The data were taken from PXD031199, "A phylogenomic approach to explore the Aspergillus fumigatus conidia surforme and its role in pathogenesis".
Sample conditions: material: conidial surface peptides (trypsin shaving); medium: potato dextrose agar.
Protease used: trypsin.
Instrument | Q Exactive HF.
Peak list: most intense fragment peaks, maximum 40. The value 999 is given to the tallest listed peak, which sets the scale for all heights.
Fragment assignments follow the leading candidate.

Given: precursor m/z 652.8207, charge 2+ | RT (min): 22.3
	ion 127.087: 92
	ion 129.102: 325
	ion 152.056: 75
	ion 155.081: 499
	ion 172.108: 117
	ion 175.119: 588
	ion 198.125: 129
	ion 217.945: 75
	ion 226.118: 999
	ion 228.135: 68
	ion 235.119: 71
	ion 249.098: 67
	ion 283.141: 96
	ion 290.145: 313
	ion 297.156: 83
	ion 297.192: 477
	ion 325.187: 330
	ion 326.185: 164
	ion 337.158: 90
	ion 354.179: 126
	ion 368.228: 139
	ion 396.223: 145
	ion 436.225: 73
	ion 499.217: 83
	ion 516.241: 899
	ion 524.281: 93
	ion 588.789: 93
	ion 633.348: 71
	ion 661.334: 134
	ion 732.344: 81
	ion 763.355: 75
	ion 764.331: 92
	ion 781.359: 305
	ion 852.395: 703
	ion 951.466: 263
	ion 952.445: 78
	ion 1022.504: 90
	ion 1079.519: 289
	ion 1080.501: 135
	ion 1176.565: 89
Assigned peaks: 127.087 [int. PG-28]; 155.081 [int. PG]; 175.119 [y1]; 198.125 [a3]; 226.118 [b3]; 228.135 [int. GAV]; 235.119 [int. HP]; 283.141 [b4]; 290.145 [y2]; 297.156 [int. APGA]; 325.187 [int. PGAV]; 354.179 [b5]; 396.223 [int. PGAVA]; 499.217 [y4-17]; 516.241 [y4]; 524.281 [b7]; 588.789 [y11^2]; 763.355 [y6-18]; 764.331 [y6-17]; 781.359 [y6]; 852.395 [y7]; 951.466 [y8]; 1022.504 [y9]; 1079.519 [y10]; 1176.565 [y11]
Match: GAPGAVAQHPEDR (confidence 0.99)
PTMs: none
Share of listed intensity explained: 76%
Backbone bonds with an ion: 9 of 12
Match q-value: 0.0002
Residues whose order the peaks leave open: G1-A2, Q8-H9, P10-E11